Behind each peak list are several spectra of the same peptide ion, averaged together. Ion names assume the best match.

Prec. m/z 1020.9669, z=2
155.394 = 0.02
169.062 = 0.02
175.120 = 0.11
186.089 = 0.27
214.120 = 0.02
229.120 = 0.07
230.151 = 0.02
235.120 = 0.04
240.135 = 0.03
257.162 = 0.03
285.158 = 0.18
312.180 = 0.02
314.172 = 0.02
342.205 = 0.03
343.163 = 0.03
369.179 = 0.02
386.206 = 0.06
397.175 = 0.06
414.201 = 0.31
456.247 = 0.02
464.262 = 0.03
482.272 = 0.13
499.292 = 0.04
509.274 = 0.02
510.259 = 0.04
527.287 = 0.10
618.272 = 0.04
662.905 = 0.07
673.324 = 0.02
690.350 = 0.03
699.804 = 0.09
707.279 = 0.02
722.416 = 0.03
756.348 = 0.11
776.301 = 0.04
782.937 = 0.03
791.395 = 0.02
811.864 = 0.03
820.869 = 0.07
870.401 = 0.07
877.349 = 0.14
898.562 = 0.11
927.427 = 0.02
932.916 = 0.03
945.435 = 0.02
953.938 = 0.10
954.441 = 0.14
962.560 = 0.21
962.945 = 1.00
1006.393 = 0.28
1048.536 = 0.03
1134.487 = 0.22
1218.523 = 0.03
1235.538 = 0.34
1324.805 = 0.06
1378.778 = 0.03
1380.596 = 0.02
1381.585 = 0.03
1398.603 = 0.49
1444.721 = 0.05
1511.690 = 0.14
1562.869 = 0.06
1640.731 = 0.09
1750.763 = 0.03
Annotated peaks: {"y1": 175.120, "y2": 312.180, "b2": 186.089, "b3": 285.158, "b4": 414.201, "b5": 527.287, "b6": 690.350, "b7": 791.395, "b9": 1048.536, "b2-NH3": 169.062, "b4-NH3": 397.175, "b5-H2O": 509.274, "b5-NH3": 510.259, "b6-NH3": 673.324, "a3": 257.162, "a4": 386.206, "a5": 499.292, "int VEI": 342.205, "int NVE": 343.163, "int NVEI": 456.247}
ID: ANVEIYTKETC(+57.02)PYC(+57.02)HR
Confidence: 0.98
Modified residues: carbamidomethylation on C11 and carbamidomethylation on C14
Molecular formula: C87H133N25O28S2
From protein: Glutaredoxin 3 (grxC, P0AC62)
Position in protein: 2-17
Residues the ladder does not order: A1-N2, K8-E9, T10-C14

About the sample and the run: Source species: Escherichia coli. Fragmented by HCD.